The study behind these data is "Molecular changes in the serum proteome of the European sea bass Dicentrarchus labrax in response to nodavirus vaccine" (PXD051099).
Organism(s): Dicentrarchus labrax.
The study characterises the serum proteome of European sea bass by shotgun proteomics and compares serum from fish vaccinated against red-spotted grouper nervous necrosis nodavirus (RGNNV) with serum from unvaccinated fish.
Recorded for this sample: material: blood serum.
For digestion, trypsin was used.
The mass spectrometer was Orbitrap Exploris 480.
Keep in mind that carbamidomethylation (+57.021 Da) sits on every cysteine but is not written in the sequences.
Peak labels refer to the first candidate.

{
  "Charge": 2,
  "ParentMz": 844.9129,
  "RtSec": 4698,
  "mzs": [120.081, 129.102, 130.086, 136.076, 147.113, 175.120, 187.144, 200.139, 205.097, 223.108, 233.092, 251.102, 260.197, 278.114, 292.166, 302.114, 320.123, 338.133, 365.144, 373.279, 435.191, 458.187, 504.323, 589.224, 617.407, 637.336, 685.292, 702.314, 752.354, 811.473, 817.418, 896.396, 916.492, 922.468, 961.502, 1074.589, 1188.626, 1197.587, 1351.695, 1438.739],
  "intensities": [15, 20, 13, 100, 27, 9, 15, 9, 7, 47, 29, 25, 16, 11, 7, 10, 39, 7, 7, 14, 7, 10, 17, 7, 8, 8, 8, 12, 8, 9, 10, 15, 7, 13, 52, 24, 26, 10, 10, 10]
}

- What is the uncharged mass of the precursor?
  The expression (m/z − 1.00728) × 2 evaluates to 1687.811 Da.

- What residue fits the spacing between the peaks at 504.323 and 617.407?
  For a gap of 113.084, the match is leucine or isoleucine (L/I), with residue mass 113.084.

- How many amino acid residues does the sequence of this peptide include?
  Peptide length = 14 residues.

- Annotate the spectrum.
  147.113,y1 +K
260.197,y2 +I
373.279,y3 +L
504.323,y4 +M
617.407,y5 +I
961.502,y8 +DND
1074.589,y9 +I
1188.626,y10 +N
1351.695,y11 +Y
1438.739,y12 +S
251.102,b2 +YS
338.133,b3 +S
129.102,y1-H2O
130.086,y1-NH3
233.092,b2-H2O
320.123,b3-H2O
223.108,a2
278.114,internal-YN
365.144,internal-SYN
458.187,internal-IDND
136.076,Imm-Y

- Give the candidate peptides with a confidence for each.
  YSSYNIDNDIMLIK (prob. 0.99)

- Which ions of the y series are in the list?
  y1, y2, y3, y4, y5, y8, y9, y10, y11 and y12.

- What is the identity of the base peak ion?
  Peak at m/z 136.076, assigned Imm-Y: the immonium ion of tyrosine.